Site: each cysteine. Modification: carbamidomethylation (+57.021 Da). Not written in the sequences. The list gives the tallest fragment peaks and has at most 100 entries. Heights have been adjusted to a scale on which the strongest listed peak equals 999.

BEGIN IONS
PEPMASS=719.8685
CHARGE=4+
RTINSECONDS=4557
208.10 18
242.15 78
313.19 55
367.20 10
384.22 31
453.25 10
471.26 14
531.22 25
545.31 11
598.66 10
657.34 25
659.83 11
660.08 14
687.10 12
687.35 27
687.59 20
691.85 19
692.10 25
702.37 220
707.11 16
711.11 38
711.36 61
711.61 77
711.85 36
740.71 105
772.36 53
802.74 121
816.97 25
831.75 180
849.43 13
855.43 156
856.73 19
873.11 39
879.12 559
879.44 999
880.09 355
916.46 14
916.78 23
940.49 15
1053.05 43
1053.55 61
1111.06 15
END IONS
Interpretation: LQAASWDPQSCPQERPAGEVVRGPLK (0.90)
Precursor error: +1.7 ppm
Explained intensity: 75%
Bonds covered: 8 of 25
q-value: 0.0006
Protein match: Membrane protein MLC1 (Mlc1, Q8VHK5)
Protein's organism: Mus musculus
Measured neutral mass: 2875.445 Da
Marked peaks: 816.97 is y15^2+ | 940.49 is y17^2+ +SC | 1053.05 is y19^2+ +PQ | 702.37 is y19^3+ | 740.71 is y20^3+ +D | 802.74 is y21^3+ +W | 831.75 is y22^3+ +S | 855.43 is y23^3+ +A | 879.12 is y24^3+ +A | 242.15 is b2 +LQ | 313.19 is b3 +A | 384.22 is b4 +A | 471.26 is b5 +S | 657.34 is b6 +W | 772.36 is b7 +D | 367.20 is b4-NH3 | 453.25 is b5-H2O | 879.44 is y24^3+ M+1 | 1053.55 is y19^2+ M+1

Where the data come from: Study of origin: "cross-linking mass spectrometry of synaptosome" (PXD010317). organism=Mus musculus. Recorded for this sample: run type: fraction series; strain: C57BL/6; material: cerebellum; extract: synaptosome fraction; treatment: DSSO cross-linking; fraction: SCX fraction 17. Digested with trypsin. Precursors were fragmented using CID; instrument: LTQ Orbitrap Elite.